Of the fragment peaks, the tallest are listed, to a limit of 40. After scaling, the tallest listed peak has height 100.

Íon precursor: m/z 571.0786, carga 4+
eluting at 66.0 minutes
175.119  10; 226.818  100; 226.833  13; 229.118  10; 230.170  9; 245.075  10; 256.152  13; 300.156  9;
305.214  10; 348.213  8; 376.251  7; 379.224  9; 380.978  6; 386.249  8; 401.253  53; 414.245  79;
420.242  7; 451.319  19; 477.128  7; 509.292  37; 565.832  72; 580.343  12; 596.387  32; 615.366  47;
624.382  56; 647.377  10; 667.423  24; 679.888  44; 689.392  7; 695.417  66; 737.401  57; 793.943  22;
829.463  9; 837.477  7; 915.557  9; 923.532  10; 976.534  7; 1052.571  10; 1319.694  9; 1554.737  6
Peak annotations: y1 at 175.119, LD internal at 229.118, DE internal at 245.075, b5²⁺ at 256.152, ALD internal at 300.156, tag ion at 305.214, b7²⁺ at 348.213, a4 at 386.249, y4²⁺ at 401.253, b4 at 414.245, y6²⁺ at 509.292, y7²⁺ at 565.832, a6 at 596.387, y8²⁺ at 615.366, b6 at 624.382, a7 at 667.423, y9²⁺ at 679.888, b7 at 695.417, y10²⁺ at 737.401, y11²⁺ at 793.943, y12²⁺ at 829.463, b9 at 923.532, b10 at 1052.571
Peptide call: RGSLPIALDEVITDGHK[TMTpro]R (near certain, 99%)
Chemical formula: C93[13C]7H170N28[15N]2O30; Theoretical neutral mass: 2280.2875 Da; Precursor error: -1.0 ppm; Share of listed intensity explained: 74%; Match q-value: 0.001

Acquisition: The proteins underwent trypsin digestion. Note that the instrument was Orbitrap Fusion Lumos.